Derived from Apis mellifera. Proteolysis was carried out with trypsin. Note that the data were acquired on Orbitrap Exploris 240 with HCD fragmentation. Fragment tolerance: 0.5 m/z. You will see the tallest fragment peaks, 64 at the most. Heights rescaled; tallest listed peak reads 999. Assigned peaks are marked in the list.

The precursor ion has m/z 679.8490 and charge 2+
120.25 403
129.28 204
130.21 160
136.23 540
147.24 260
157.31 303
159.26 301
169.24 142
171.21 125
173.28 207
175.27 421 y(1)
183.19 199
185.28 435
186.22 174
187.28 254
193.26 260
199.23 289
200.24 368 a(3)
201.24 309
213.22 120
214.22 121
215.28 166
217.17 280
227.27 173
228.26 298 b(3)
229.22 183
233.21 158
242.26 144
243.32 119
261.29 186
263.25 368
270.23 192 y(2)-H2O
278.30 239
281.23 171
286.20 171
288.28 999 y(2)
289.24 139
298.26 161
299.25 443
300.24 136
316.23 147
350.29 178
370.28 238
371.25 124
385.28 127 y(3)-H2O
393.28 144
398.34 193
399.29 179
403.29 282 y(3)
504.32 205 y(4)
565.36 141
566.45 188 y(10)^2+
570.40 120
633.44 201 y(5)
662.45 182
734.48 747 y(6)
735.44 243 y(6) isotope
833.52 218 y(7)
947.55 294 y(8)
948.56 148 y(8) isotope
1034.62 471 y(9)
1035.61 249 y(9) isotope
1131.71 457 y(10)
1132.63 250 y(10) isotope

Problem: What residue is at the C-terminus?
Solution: The residue is arginine (R).

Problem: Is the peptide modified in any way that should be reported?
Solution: No modification to report.

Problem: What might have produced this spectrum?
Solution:
  GGLPSNVTETDLR	high

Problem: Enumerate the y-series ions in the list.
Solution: y1, y2, y3, y4, y5, y6, y7, y8, y9 and y10.